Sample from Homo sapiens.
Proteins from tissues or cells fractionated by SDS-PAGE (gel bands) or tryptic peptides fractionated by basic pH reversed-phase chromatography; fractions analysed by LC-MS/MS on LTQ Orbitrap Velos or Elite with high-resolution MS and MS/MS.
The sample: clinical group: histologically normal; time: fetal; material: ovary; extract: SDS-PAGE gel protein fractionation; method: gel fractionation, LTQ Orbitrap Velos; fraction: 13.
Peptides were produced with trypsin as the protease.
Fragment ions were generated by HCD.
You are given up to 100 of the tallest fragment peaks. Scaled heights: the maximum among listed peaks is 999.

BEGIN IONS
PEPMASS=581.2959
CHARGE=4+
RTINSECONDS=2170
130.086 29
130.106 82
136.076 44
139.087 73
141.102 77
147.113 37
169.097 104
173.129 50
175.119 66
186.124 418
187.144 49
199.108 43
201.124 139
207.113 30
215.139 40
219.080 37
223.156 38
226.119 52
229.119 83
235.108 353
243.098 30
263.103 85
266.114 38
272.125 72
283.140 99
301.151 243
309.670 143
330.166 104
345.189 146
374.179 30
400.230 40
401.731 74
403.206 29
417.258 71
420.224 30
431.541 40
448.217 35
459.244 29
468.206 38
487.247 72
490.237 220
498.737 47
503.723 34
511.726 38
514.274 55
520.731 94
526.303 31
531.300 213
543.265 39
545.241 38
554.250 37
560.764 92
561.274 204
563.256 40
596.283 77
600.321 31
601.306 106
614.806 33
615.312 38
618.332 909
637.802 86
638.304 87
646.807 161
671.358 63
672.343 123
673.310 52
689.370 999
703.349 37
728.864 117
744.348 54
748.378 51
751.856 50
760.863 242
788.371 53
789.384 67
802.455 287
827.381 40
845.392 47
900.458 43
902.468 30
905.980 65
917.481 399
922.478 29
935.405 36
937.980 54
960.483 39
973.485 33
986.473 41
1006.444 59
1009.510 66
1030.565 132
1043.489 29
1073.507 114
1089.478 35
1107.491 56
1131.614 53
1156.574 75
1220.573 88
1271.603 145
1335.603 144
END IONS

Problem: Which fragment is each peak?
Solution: 147.113 -> y1, 417.258 -> y3, 531.300 -> y4, 618.332 -> y5, 309.670 -> y5++, 689.370 -> y6, 345.189 -> y6++, 802.455 -> y7, 401.731 -> y7++, 917.481 -> y8, 459.244 -> y8++, 1030.565 -> y9, 1131.614 -> y10, 937.980 -> y17++, 186.124 -> b2, 301.151 -> b3, 448.217 -> b4, 748.378 -> b7, 973.485 -> b9, 487.247 -> b9++, 560.764 -> b10++, 374.179 -> b10+++, 596.283 -> b11++, 646.807 -> b12++, 431.541 -> b12+++, 703.349 -> b13++, 760.863 -> b14++, 130.086 -> y1-NH3, 400.230 -> y3-NH3, 514.274 -> y4-NH3, 600.321 -> y5-H2O, 601.306 -> y5-NH3, 671.358 -> y6-H2O, 672.343 -> y6-NH3, 900.458 -> y8-NH3, 905.980 -> y17-CH4SO++, 169.097 -> b2-NH3, 283.140 -> b3-H2O, 637.802 -> b12-H2O++, 751.856 -> b14-H2O++, 420.224 -> a4, 187.144 -> internal TL-CO, 201.124 -> internal LD-CO, 207.113 -> internal FS-CO, 215.139 -> internal TL, 219.080 -> internal M(+15.99)A, 226.119 -> internal PQ, 229.119 -> internal LD, 235.108 -> internal FS, 263.103 -> internal DF, 330.166 -> internal TLD, 545.241 -> internal PQM(+15.99)AT, 638.304 -> b12-H2O++ M+1

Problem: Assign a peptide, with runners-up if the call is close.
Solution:
- GKDFSGRPQM(+15.99)ATLDIASNNRK, high